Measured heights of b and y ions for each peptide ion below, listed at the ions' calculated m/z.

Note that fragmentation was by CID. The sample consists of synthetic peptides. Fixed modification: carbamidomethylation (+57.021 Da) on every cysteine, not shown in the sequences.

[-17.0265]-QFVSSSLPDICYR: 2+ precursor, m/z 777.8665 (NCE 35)
• 338.182=3 y2
• 358.176=3 b3
• 445.208=5 b4
• 498.213=28 y3
• 532.240=5 b5
• 599.282=3 y10^2
• 611.297=2 y4
• 619.272=2 b6
• 648.816=3 y11^2
• 726.324=2 y5
• 732.356=16 b7
• 823.377=100 y6
• 829.409=1 b8
• 936.461=8 y7
• 1023.493=6 y8
• 1057.520=18 b10
• 1110.525=2 y9
• 1217.551=2 b11
• 1380.614=1 b12

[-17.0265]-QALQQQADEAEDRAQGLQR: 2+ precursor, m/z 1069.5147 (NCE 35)
• 416.262=2 y3
• 424.219=6 b4
• 473.283=10 y4
• 536.778=3 y9^2
• 552.278=9 b5
• 572.297=14 y10^2
• 601.342=6 y5
• 636.818=100 y11^2
• 672.379=43 y6
• 680.336=10 b6
• 694.332=5 y12^2
• 729.850=5 y13^2
• 733.829=2 b13^2
• 751.373=20 b7
• 769.348=6 b14^2
• 793.880=3 y14^2
• 828.480=48 y7
• 857.909=3 y15^2
• 866.400=4 b8
• 921.938=3 y16^2
• 943.507=12 y8
• 978.480=5 y17^2
• 995.443=2 b9
• 1013.999=2 y18^2
• 1143.587=7 y10
• 1195.523=2 b11
• 1272.629=11 y11
• 1466.651=7 b13
• 1537.688=3 b14
• 1665.746=4 b15
• 1722.768=2 b16
• 1835.852=2 b17
• 1963.910=6 b18

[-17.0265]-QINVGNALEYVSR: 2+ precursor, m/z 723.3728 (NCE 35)
• 262.151=24 y2
• 339.166=29 b3
• 361.219=12 y3
• 438.235=41 b4
• 495.256=24 b5
• 524.283=47 y4
• 554.293=6 y10^2
• 609.299=29 b6
• 611.315=35 y11^2
• 653.325=35 y5
• 667.857=12 y12^2
• 680.336=53 b7
• 766.409=29 y6
• 793.420=24 b8
• 837.446=24 y7
• 922.463=29 b9
• 951.489=12 y8
• 1008.511=88 y9
• 1085.526=18 b10
• 1107.579=12 y10
• 1184.595=100 b11

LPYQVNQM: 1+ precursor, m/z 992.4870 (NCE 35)
• 374.207=5 b3
• 392.160=9 y3
• 491.228=6 y4
• 502.266=43 b4
• 601.334=91 b5
• 619.287=18 y5
• 715.377=66 b6
• 782.350=14 y6
• 843.436=100 b7
• 879.403=34 y7

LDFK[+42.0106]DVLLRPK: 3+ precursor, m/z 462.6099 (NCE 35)
• 200.637=9 y3^2
• 229.118=18 b2
• 244.166=3 y2
• 257.179=1 y4^2
• 313.721=7 y5^2
• 331.163=1 b5^2
• 363.255=20 y6^2
• 376.187=2 b3
• 380.697=1 b6^2
• 400.267=5 y3
• 420.769=8 y7^2
• 437.239=2 b7^2
• 505.821=15 y8^2
• 513.351=18 y4
• 546.292=2 b4
• 571.832=2 b9^2
• 579.356=88 y9^2
• 620.358=1 b10^2
• 626.435=7 y5
• 636.869=100 y10^2
• 661.319=10 b5
• 725.503=1 y6
• 760.388=9 b6
• 873.472=1 b7

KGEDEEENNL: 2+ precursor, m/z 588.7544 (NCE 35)
• 186.124=12 b2
• 246.145=5 y2
• 315.166=3 b3
• 360.188=3 y3
• 409.164=4 b7^2
• 430.193=14 b4
• 466.186=27 b8^2
• 489.230=18 y4
• 523.207=100 b9^2
• 559.236=16 b5
• 618.273=3 y5
• 688.278=14 b6
• 747.316=4 y6
• 817.321=18 b7
• 931.364=16 b8
• 1045.407=8 b9
• 1048.406=7 y9

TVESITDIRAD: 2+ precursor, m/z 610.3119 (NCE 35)
• 201.123=10 b2
• 205.082=4 y2
• 330.166=7 b3
• 361.183=33 y3
• 402.217=2 y7^2
• 417.198=6 b4
• 474.267=18 y4
• 508.275=24 b9^2
• 510.254=24 y9^2
• 530.282=28 b5
• 543.793=87 b10^2
• 559.788=7 y10^2
• 589.294=44 y5
• 631.330=7 b6
• 690.342=100 y6
• 746.357=10 b7
• 803.426=13 y7
• 859.441=13 b8
• 890.458=24 y8
• 1015.542=14 b9
• 1019.500=45 y9

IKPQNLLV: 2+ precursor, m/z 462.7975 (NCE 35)
• 231.170=10 y2
• 242.186=41 b2
• 339.239=3 b3
• 344.254=17 y3
• 347.716=7 b6^2
• 404.258=36 b7^2
• 406.255=3 y7^2
• 581.341=4 b5
• 683.409=100 y6
• 694.425=19 b6
• 807.509=43 b7
• 811.504=3 y7

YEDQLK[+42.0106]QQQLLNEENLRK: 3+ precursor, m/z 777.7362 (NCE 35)
• 265.674=1 y4^2
• 293.113=7 b2
• 394.717=2 y6^2
• 408.140=5 b3
• 451.738=3 y7^2
• 508.280=4 y8^2
• 530.341=4 y4
• 536.199=4 b4
• 564.822=4 y9^2
• 602.286=2 b9^2
• 628.852=5 y10^2
• 649.283=5 b5
• 658.828=2 b10^2
• 659.383=5 y5
• 692.881=11 y11^2
• 715.370=2 b11^2
• 756.910=37 y12^2
• 788.426=2 y6
• 819.388=5 b6
• 836.912=1 b13^2
• 841.963=56 y13^2
• 898.505=37 y14^2
• 902.469=5 y7
• 947.447=3 b7
• 962.534=20 y15^2
• 1015.553=3 y8
• 1020.048=100 y16^2
• 1075.505=4 b8
• 1084.569=12 y17^2
• 1093.048=3 b17^2
• 1128.637=2 y9
• 1203.564=1 b9
• 1316.648=1 b10

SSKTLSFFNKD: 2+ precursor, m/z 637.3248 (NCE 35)
• 259.153=1 b5^2
• 262.140=13 y2
• 303.166=11 b3
• 335.663=2 y5^2
• 376.183=14 y3
• 379.179=2 y6^2
• 404.214=15 b4
• 435.721=1 y7^2
• 449.737=3 b8^2
• 486.245=7 y8^2
• 506.759=11 b9^2
• 517.298=26 b5
• 523.251=25 y4
• 550.293=55 y9^2
• 570.806=100 b10^2
• 593.809=29 y10^2
• 604.330=29 b6
• 670.320=25 y5
• 751.398=18 b7
• 757.352=52 y6
• 870.436=35 y7
• 898.467=20 b8
• 971.483=56 y8
• 1012.510=28 b9
• 1099.578=4 y9
• 1140.605=1 b10